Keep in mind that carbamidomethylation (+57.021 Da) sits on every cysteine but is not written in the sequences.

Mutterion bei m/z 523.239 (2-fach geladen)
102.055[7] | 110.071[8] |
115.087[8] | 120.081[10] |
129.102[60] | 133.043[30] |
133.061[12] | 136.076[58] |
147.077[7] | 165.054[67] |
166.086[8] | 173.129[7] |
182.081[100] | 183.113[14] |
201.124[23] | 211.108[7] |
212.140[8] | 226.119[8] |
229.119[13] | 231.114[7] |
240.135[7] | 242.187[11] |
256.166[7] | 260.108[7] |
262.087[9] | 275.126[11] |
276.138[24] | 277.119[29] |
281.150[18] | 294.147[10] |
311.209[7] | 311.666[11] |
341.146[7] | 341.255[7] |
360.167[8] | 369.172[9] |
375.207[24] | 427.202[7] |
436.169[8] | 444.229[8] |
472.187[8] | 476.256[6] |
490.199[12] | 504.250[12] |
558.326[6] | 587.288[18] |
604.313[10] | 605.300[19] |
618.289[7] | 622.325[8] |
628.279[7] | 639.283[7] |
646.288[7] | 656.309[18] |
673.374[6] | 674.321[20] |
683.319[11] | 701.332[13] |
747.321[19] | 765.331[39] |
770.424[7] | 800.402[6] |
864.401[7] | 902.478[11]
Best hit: M(ox)KVETCVY
Certainty: 99%
Calculated mass: 1044.4620 Da | Protein match: Large ribosomal subunit protein eL24 (rpl-24, O01868) | Precursor neutral mass: 1044.463 Da | Order taken from the database: M1-K2
Fragment matches: 102.055 = immonium E | 133.043 = immonium C(cam) | 136.076 = immonium Y | 182.081 = y1 | 212.140 = b2-CH4SO | 276.138 = b2 | 281.150 = y2 | 294.147 = b5-H2O^2 | 311.209 = b3-CH4SO | 375.207 = b3 | 476.256 = a4 | 490.199 = int(VETC) | 504.250 = b4 | 587.288 = b5-H2O | 605.300 = b5 | 701.332 = b6-CH4SO | 747.321 = b6-H2O | 765.331 = b6 | 800.402 = b7-CH4SO | 864.401 = b7

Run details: The sample derives from Caenorhabditis elegans. Recorded for this sample: strain: syp-4::ha(ie29); gfp::cosa-1(meIs8); genotype: HA-tagged SYP-4, GFP-tagged COSA-1; material: meiotic nuclei from germline; time: young adult (48 hours after L1); medium: peptone-enriched nematode growth medium with E. coli OP50; treatment: bait: anti-HA antibody (SYP-4::HA); extract: anti-HA immunoprecipitation, in-gel digestion. Enzymatic digestion was performed using chymotrypsin.